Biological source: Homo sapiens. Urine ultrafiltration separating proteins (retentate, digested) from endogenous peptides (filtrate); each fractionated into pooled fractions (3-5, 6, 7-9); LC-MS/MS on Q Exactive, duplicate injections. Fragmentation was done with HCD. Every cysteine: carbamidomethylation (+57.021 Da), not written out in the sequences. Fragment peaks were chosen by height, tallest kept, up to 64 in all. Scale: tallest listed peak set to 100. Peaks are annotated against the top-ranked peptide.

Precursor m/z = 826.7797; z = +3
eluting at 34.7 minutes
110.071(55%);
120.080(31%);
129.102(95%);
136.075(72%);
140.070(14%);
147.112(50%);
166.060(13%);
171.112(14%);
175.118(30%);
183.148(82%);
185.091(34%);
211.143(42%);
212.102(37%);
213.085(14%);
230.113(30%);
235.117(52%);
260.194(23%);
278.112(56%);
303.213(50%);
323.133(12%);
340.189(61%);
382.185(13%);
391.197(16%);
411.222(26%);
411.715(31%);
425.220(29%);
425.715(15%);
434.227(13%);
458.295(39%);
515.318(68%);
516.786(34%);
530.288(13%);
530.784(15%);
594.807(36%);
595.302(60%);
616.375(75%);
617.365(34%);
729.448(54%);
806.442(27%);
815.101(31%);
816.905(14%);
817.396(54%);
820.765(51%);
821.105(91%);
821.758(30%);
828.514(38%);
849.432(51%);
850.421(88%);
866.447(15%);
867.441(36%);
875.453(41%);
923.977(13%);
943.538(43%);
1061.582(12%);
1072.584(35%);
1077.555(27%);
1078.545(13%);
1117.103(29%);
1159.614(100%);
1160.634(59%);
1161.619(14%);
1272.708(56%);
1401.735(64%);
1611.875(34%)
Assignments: y1 at 147.112, y2 at 260.194, y4 at 458.295, y5 at 515.318, y7 at 729.448, y8 at 828.514, y9 at 943.538, y10 at 1072.584, y11 at 1159.614, y12 at 1272.708, y13 at 1401.735, y15 at 1611.875, y15^2 at 806.442, b2 at 230.113, b7 at 867.441, b7^2 at 434.227, y1-H2O at 129.102, b2-H2O at 212.102, b2-NH3 at 213.085, b7-H2O at 849.432, b7-NH3 at 850.421, b7-H2O^2 at 425.220, b7-NH3^2 at 425.715, b9-H2O^2 at 530.288, b9-NH3^2 at 530.784, b10-H2O^2 at 594.807, b10-NH3^2 at 595.302, b14-H2O^2 at 816.905, b14-NH3^2 at 817.396, precursor-H2O^3 at 820.765, precursor-NH3^3 at 821.105, PI-CO internal at 183.148, PI internal at 211.143, PH internal at 235.117, FPH internal at 382.185, Imm-H at 110.071, Imm-F at 120.080
Sequence: QTQKFPHPIEISEDVITGPTIK
Match confidence: 99%
Monoisotopic mass: 2477.3166 Da; Bond coverage: 13 of 21; Organism: Homo sapiens; Precursor neutral mass: 2477.317 Da; Order not shown by the fragments: Q1-T2, Q3-H7, P8-I9, I16-T17, P19-T20